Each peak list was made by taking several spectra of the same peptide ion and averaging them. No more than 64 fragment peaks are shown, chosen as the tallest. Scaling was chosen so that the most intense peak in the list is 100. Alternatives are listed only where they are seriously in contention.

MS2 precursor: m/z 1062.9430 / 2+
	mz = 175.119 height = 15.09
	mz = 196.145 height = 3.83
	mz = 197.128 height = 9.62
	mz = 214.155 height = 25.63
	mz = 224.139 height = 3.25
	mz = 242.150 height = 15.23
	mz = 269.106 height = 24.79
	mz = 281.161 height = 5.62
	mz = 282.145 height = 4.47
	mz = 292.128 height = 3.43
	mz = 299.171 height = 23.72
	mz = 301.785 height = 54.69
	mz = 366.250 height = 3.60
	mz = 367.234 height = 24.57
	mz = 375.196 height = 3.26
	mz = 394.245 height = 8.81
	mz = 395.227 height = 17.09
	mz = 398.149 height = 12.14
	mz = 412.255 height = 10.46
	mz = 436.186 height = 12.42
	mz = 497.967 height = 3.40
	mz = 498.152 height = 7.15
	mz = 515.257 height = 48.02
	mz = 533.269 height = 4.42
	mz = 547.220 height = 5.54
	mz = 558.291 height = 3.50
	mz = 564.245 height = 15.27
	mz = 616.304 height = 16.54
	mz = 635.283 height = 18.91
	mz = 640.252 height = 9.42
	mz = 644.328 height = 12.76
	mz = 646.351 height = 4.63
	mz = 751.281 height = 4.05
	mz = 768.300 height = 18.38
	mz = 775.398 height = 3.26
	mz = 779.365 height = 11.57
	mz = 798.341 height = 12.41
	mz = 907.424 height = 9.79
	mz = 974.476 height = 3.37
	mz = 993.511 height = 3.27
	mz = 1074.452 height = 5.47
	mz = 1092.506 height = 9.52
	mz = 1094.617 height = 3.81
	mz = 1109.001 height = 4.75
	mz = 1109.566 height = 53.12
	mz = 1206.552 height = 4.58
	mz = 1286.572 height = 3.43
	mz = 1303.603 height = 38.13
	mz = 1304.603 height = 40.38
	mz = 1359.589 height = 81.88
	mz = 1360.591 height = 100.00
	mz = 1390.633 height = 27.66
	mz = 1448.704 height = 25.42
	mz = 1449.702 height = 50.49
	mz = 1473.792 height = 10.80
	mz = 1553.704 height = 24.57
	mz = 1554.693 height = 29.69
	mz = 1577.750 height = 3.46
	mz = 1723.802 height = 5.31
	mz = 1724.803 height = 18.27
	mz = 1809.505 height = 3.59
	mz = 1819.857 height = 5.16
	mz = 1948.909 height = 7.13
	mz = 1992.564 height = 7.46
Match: QIGIY(ph)S(ph)PNGQQYTPQDR
Probability: 0.99
Modifications: phosphorylation on Y5 and phosphorylation on S6; Chemical formula: C85H131N25O35P2; Calculated mass: 2123.8715 Da; Explained intensity: 29%; From protein: Pyruvate dehydrogenase E1 component (aceE, P0AFG8); Residues: 535-551; Species: Escherichia coli
Annotation: y4 515.257; y11 isotope 1304.603; y11 1303.603; a2 214.155; b3 299.171; b4-NH3 395.227; y5 616.304; b2 242.150; y1 175.119; y6 779.365; b4 412.255; y7 907.424; y9 1092.506; b4-H2O 394.245; b3-H2O 281.161; y10 1206.552; b3-NH3 282.145; y11-NH3 1286.572; b2-H2O 224.139

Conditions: Origin (species): Escherichia coli. Peptide fragmentation: HCD.